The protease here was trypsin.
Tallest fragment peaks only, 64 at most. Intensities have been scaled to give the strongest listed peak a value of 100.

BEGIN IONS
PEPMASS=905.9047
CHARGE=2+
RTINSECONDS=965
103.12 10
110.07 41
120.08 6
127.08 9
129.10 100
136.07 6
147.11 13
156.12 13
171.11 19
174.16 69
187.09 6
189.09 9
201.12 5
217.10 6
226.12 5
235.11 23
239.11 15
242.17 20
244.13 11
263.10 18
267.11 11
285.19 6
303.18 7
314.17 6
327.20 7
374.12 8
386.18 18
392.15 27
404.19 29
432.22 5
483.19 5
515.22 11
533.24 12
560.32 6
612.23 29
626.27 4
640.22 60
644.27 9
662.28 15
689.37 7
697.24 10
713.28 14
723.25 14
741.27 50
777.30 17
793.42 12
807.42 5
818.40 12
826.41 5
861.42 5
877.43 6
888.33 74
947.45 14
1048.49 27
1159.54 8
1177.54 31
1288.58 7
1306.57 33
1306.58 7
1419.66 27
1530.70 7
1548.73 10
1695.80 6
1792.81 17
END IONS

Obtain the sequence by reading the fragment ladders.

Neutral precursor mass: 1809.795 Da, from m/z 905.9047 at charge 2+.

Series: y; read from: C-terminus; start: water plus a proton (19.018):
y2 303.18: +284.16 = a gap, perhaps Q + R
y3 432.22: +129.04 = E
y4 560.32: +128.10 = K
y5 689.37: +129.05 = E
y6 818.40: +129.03 = E
y7 947.45: +129.05 = E
y8 1048.49: +101.04 = T
y9 1177.54: +129.05 = E
y10 1306.57: +129.03 = E
y11 1419.66: +113.09 = L/I
From the last y ion up to MH+: 391.14 = residues left unassigned

Stepping through the b ions from the N-terminus, beginning from a proton (1.007):
b2 263.10: +262.09 = a gap, perhaps D + F, or M + M
b3 392.15: +129.05 = E

The steps fix [262.09 Da]ELEETEEEKE[284.16 Da], where a mass stands for residues that they leave open. L = Leu or Ile.

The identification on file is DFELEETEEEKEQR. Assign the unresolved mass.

DF weighs 262.095, for the gap of 262.09.
QR weighs 284.160, for the gap of 284.16.
Peptide mass: 1809.790 Da (calculated).

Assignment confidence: 99%
Annotation:
ion	m/z
y2	303.18
y3	432.22
y4	560.32
y5	689.37
y6	818.40
y7	947.45
y8	1048.49
y9	1177.54
y10	1306.57
y11	1419.66
y12	1548.73
y13	1695.80
b2	263.10
b3	392.15
y9-H2O	1159.54
y10-H2O	1288.58
y12-H2O	1530.70
a2	235.11
F immonium	120.08